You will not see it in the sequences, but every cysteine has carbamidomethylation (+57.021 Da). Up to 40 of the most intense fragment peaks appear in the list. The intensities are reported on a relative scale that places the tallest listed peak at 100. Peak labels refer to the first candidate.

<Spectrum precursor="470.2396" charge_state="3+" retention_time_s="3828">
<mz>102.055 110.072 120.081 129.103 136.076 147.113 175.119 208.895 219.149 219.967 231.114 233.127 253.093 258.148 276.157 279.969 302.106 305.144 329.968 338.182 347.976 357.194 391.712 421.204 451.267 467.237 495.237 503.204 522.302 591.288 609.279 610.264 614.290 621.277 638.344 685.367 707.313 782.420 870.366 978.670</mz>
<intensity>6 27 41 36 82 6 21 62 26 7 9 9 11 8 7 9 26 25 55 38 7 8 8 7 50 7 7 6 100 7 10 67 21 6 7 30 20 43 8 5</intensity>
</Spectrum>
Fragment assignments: imm(H) = 110.072, imm(F) = 120.081, imm(Y) = 136.076, y1 = 175.119, HD internal = 253.093, b5-H2O++ = 305.144, y2 = 338.182, b3-H2O = 357.194, y6++ = 391.712, y3 = 451.267, b4-NH3 = 495.237, y4 = 522.302, b5-H2O = 609.279, b5-NH3 = 610.264, y5 = 685.367, b6-NH3 = 707.313, y6 = 782.420
First choice: QFVHDPYALYR (confidence 0.99)
Mods: none
Precursor mass error: +2.4 ppm
Share of listed intensity explained: 63%
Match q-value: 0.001
Neutral mass: 1407.697 Da
Stretches of unproven order: Q1-D5

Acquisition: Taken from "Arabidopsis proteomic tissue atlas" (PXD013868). The origin of the sample is Arabidopsis thaliana. Atlas of the proteome and phosphoproteome of 30 tissues of Arabidopsis thaliana Col-0, with protein complex profiling by size-exclusion chromatography in leaf, flower and root, and a seed protein chase experiment with cycloheximide or MG132 over 8 to 24 h. Each sample was deeply fractionated offline, so runs are fractions of samples. Sample details: strain: Columbia-0; genotype: wild type. The protein sample was treated with trypsin for digestion. For these measurements the instrument was Q Exactive HF and fragmentation was done by HCD.